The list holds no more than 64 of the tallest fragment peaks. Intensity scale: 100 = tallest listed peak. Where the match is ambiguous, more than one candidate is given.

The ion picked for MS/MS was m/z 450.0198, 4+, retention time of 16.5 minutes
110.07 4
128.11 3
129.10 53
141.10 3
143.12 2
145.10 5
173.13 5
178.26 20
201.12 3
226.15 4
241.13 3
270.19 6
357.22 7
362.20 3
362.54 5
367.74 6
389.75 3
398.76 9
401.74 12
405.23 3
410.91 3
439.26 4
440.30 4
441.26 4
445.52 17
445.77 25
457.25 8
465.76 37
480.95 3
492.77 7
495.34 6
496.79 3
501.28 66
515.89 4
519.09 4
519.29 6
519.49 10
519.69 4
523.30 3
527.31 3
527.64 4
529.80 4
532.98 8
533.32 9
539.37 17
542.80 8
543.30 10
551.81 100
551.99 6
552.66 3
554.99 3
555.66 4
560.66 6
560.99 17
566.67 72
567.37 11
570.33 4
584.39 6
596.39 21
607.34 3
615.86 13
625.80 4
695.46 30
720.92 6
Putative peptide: VTRPIKTAQANTRKRG [high]
Formula: C75H137N29O22
Monoisotopic mass: 1796.0493 Da
Share of listed intensity explained: 67%
Bond coverage: 8 of 15
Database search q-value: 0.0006
Source protein: Platelet-activating factor receptor (PTAFR, P25105)
Organism: Homo sapiens
Stretches of unproven order: P4-I5, A10-G16
Fragment matches: 401.74 = y7 2+; 465.76 = y8 2+ +Q; 501.28 = y9 2+ +A; 551.81 = y10 2+ +T; 615.86 = y11 2+ +K; 410.91 = y11 3+; 720.92 = y13 2+ +PI; 480.95 = y13 3+; 532.98 = y14 3+ +R; 566.67 = y15 3+ +T; 201.12 = b2 +VT; 357.22 = b3 +R; 567.37 = b5 +PI; 695.46 = b6 +K; 398.76 = b7 2+ +T; 457.25 = y8-NH3 2+; 492.77 = y9-NH3 2+; 542.80 = y10-H2O 2+; 543.30 = y10-NH3 2+; 607.34 = y11-NH3 2+; 389.75 = b7-H2O 2+; 173.13 = a2; 539.37 = a5; 445.52 = p-H2O 4+; 445.77 = p-NH3 4+; 495.34 = internal RPIK; 533.32 = y14 3+ 13C

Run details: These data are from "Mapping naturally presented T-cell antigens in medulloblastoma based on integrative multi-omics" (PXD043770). Species: Homo sapiens. Recorded for this sample: material: brain tumor tissue; clinical group: medulloblastoma; extract: HLA class II immunoprecipitation (Tü39 and L243). The peptides were analyzed without enzymatic digestion. Instrument: Orbitrap Fusion Lumos; fragmentation: HCD.